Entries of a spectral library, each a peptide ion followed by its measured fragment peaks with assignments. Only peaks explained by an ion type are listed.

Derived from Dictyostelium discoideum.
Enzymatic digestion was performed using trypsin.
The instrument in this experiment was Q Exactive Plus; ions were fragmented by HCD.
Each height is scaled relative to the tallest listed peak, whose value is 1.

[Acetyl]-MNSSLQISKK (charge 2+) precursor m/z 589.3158
129.103; 1.00 (y1-H2O) / 174.058; 0.57 (b1) / 147.112; 0.51 (y1) / 146.063; 0.44 (a1) / 502.793; 0.36 (y9++) /
130.086; 0.20 (y1-NH3) / 1004.576; 0.19 (y9) / 890.529; 0.18 (y8) / 362.238; 0.16 (y3) / 803.499; 0.16 (y7) /
288.100; 0.16 (b2) / 475.328; 0.14 (y4) / 329.181; 0.10 (int SLQ) / 603.381; 0.10 (y5) / 716.476; 0.10 (y6) /
375.134; 0.10 (b3)
ID confidence: 99%

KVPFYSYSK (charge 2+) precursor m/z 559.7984
129.103; 1.00 (y1-H2O) / 891.425; 0.61 (y7) / 136.076; 0.18 (Imm-Y) / 446.216; 0.18 (y7++) / 228.171; 0.14 (b2) /
647.305; 0.09 (y5) / 234.145; 0.09 (y2) / 484.241; 0.09 (y4) / 794.370; 0.08 (y6) / 990.490; 0.07 (y8) /
147.113; 0.06 (y1) / 408.193; 0.06 (int PFY) / 130.087; 0.05 (y1-NH3) / 210.160; 0.05 (b2-H2O) / 397.208; 0.05 (y3) /
495.223; 0.03 (int PFYS) / 551.291; 0.03 (p-NH3++) / 216.135; 0.03 (y2-H2O) / 211.145; 0.03 (b2-NH3) / 380.158; 0.02 (int FYS-H2O) /
495.753; 0.01 (y8++) / 200.177; 0.01 (a2) / 398.170; 0.01 (int FYS)
ID confidence: 99%

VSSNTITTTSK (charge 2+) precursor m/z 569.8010
537.290; 1.00 (y5) / 952.495; 0.97 (y9) / 1039.533; 0.90 (y10) / 159.113; 0.82 (a2) / 561.296; 0.72 (p-NH3++) /
187.107; 0.69 (b2) / 560.799; 0.65 (p-H2O++) / 650.367; 0.55 (y6) / 436.242; 0.34 (y4) / 751.420; 0.32 (y7) /
129.102; 0.31 (y1-H2O) / 467.748; 0.25 (y9-H2O++) / 234.145; 0.24 (y2) / 147.113; 0.20 (y1)
ID confidence: 99%

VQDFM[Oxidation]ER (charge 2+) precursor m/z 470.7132
713.293; 1.00 (y5) / 649.295; 0.59 (y5-CH4SO) / 228.135; 0.53 (b2) / 175.119; 0.41 (y1) / 534.269; 0.33 (y4-CH4SO) /
211.107; 0.25 (b2-NH3) / 598.271; 0.19 (y4) / 412.175; 0.19 (y6-H2O++) / 421.179; 0.15 (y6++) / 841.353; 0.15 (y6) /
304.161; 0.08 (y2) / 824.326; 0.08 (y6-NH3) / 777.353; 0.08 (y6-CH4SO) / 235.108; 0.06 (int DF-CO) / 451.197; 0.06 (y3) /
343.162; 0.05 (b3) / 158.092; 0.04 (y1-NH3) / 200.140; 0.04 (a2) / 263.104; 0.03 (int DF)
ID confidence: 99%

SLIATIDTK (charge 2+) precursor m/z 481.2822
173.129; 1.00 (a2) / 201.123; 0.60 (b2) / 761.444; 0.54 (y7) / 648.359; 0.52 (y6) / 129.103; 0.43 (y1-H2O) /
248.161; 0.28 (y2) / 577.319; 0.21 (y5) / 183.113; 0.20 (b2-H2O) / 363.193; 0.18 (y3) / 147.113; 0.17 (y1) /
314.208; 0.13 (b3) / 381.221; 0.13 (y7++) / 130.087; 0.12 (y1-NH3) / 187.145; 0.12 (int TI-CO) / 157.133; 0.09 (int IA-CO) /
215.139; 0.09 (int TI) / 476.273; 0.07 (y4) / 199.181; 0.07 (int LI-CO) / 217.082; 0.07 (int DT) / 185.128; 0.04 (int IA) /
173.092; 0.04 (int AT) / 330.166; 0.04 (int TID) / 189.088; 0.04 (int DT-CO) / 630.349; 0.03 (y6-H2O) / 372.218; 0.03 (y7-H2O++) /
268.167; 0.03 (int IAT-H2O) / 197.129; 0.03 (int TI-H2O) / 286.177; 0.03 (int IAT) / 743.434; 0.03 (y7-H2O) / 229.118; 0.02 (int ID) /
230.149; 0.02 (y2-H2O) / 227.176; 0.02 (int LI) / 296.200; 0.02 (b3-H2O)
ID confidence: 99%

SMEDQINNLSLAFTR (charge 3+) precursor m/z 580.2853
694.389; 1.00 (y6) / 494.273; 0.46 (y4) / 191.085; 0.31 (a2) / 607.356; 0.30 (y5) / 175.119; 0.28 (y1) /
423.236; 0.22 (y3) / 219.080; 0.21 (b2) / 201.124; 0.15 (int LS) / 173.128; 0.14 (int LS-CO) / 932.384; 0.13 (b8) /
158.092; 0.08 (y1-NH3) / 348.123; 0.07 (b3) / 591.204; 0.06 (b5) / 590.331; 0.06 (y5-NH3) / 1035.559; 0.05 (y9) /
807.472; 0.05 (y7) / 272.161; 0.05 (int SLA) / 915.352; 0.04 (b8-NH3) / 244.093; 0.04 (int DQ) / 229.093; 0.04 (int NN)
ID confidence: 99%